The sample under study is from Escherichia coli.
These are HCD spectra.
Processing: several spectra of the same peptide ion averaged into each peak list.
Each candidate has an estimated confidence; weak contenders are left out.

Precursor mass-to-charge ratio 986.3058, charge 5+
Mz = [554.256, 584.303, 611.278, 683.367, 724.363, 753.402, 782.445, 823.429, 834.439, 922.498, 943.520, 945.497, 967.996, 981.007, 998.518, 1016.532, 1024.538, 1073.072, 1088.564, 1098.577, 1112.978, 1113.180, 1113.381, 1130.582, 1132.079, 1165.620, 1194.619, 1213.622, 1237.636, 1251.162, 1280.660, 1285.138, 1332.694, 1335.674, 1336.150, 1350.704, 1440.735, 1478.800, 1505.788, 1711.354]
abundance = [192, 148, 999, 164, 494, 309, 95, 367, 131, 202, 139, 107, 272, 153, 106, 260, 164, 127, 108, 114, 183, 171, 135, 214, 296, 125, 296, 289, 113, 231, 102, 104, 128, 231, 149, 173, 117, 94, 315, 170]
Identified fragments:
554.256: y4
611.278: y5 +G
724.363: y6 +L
922.498: y8 +VV
1165.620: y11 +GSV
1280.660: y12 +D
1505.788: y14 +PK
753.402: y14 2+
1237.636: b11
1350.704: b12 +L
1478.800: b13 +K
945.497: b17 2+
981.007: b18 2+ +A
1016.532: b19 2+ +A
1073.072: b20 2+ +L
1130.582: b21 2+ +D
1194.619: b22 2+ +Q
1251.162: b23 2+ +L
834.439: b23 3+
1332.694: b24 2+ +Y
584.303: internal PKDGSV
Best candidate: SDVLFNFNKATLKPEGQAALDQLYSQLSN[Deamidated]LDPKDGSVVVLGYTDR [0.60]; SDVLFNFNKATLKPEGQAALDQ[Deamidated]LYSQLSNLDPKDGSVVVLGYTDR [0.20]; SDVLFNFNKATLKPEGQAALDQLYSQ[Deamidated]LSNLDPKDGSVVVLGYTDR [0.10]
The peaks do not settle the modification site.
From protein: Outer membrane protein A (ompA, P0A910)